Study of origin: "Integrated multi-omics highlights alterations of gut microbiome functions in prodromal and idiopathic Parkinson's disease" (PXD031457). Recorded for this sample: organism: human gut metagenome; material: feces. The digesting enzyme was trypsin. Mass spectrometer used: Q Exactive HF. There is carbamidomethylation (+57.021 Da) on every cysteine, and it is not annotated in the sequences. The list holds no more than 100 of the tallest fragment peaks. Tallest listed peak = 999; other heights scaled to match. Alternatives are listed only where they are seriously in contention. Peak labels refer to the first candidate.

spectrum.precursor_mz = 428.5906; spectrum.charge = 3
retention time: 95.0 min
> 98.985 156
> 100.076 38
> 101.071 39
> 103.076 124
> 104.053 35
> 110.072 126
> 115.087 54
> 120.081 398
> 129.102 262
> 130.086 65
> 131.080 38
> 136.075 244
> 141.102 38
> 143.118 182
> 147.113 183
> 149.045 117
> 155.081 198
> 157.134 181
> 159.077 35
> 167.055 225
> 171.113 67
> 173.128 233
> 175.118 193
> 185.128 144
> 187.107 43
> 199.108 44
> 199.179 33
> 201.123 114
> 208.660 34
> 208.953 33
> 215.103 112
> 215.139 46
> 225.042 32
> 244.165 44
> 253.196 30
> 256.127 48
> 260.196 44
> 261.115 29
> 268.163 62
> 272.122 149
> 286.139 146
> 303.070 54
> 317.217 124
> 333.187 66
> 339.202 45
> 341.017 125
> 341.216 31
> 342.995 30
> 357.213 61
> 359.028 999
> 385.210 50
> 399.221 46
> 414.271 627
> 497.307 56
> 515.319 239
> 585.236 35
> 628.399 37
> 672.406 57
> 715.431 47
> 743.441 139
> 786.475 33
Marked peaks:
| m/z | ion |
|---|---|
| 147.113 | y1 |
| 260.196 | y2 |
| 317.217 | y3 |
| 414.271 | y4 |
| 515.319 | y5 |
| 628.399 | y6 |
| 715.431 | y7 |
| 786.475 | y8 |
| 215.103 | b2 |
| 272.122 | b3 |
| 385.210 | b4 |
| 129.102 | y1-H2O |
| 130.086 | y1-NH3 |
| 497.307 | y5-H2O |
| 187.107 | a2 |
| 357.213 | a4 |
| 256.127 | int TPG |
| 268.163 | int PGL |
| 286.139 | int DGI |
| 399.221 | int DGIL |
ID: VDGILASITPGLK
Assignment confidence: 99%
Modifications: none
Calculated mass: 1282.7497 Da
Precursor error: +0.2 ppm
Intensity explained: 33%
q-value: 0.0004
Order not fixed by the main ion series: V1-D2